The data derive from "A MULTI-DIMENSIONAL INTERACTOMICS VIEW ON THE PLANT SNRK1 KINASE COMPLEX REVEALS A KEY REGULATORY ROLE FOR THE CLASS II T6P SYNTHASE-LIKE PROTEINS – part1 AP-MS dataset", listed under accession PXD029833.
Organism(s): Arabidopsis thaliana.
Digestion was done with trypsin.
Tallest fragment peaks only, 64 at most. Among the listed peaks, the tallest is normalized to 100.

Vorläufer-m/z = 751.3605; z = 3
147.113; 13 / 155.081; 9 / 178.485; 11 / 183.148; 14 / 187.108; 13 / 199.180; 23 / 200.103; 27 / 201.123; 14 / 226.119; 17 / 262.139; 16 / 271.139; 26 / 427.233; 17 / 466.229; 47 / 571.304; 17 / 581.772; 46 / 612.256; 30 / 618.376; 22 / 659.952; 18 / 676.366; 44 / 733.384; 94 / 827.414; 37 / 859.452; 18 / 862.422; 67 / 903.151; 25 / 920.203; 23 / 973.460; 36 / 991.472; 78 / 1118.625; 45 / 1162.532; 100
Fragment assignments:
147.113: y(1)
155.081: int GP
199.180: a(2)
262.139: y(2)
466.229: y(4)
581.772: b(10)²⁺
676.366: y(6)
733.384: y(7)
827.414: b(7)
862.422: y(8)
973.460: b(8)-NH3
991.472: y(9)
1162.532: b(10)
Top candidate: LLNHFMAYGDVEEGPLGFDK (90%)
Mods: none; Elemental formula: C103H150N24O31S; Theoretical neutral mass: 2251.0620 Da; Mass error: -1.0 ppm; Share of listed intensity explained: 64%; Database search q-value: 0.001; Protein: UBP1-associated protein 2C (UBA2C, Q9LKA4); Location: 183-202; Organism: Arabidopsis thaliana; Neutral mass: 2251.060 Da